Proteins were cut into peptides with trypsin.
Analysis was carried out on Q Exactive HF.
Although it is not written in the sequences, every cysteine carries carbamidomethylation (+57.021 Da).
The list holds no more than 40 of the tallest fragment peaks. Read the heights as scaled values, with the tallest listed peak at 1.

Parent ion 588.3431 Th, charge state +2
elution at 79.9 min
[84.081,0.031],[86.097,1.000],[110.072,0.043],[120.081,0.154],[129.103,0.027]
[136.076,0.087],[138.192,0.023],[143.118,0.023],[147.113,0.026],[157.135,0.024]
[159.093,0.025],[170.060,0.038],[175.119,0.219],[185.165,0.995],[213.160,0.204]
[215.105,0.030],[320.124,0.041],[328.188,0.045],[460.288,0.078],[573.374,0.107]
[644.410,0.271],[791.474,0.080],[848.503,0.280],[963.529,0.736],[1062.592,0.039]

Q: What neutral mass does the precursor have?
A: 1174.672 Da, which is the difference m/z − 1.00728 multiplied by 2.

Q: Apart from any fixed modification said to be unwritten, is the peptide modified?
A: Modifications to report: none.

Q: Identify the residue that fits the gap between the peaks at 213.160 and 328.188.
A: For a gap of 115.028, the match is aspartate (D), with residue mass 115.027.

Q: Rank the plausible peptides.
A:
- LVDGFALTALR (99%)

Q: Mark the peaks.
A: y1+ +R 175.119; y4+ +TAL 460.288; y5+ +L 573.374; y6+ +A 644.410; y7+ +F 791.474; y8+ +G 848.503; y9+ +D 963.529; y10+ +V 1062.592; b2+ +LV 213.160; b3+ +D 328.188; a2+ 185.165; internal-VD 215.105; internal-DGF 320.124; imm(L/I) 86.097; imm(F) 120.081

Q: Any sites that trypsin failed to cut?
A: Zero missed sites.

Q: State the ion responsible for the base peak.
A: For m/z 86.097, the assignment is imm(L/I): the immonium ion of leucine or isoleucine.

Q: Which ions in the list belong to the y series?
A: y1, y4, y5, y6, y7, y8, y9 and y10.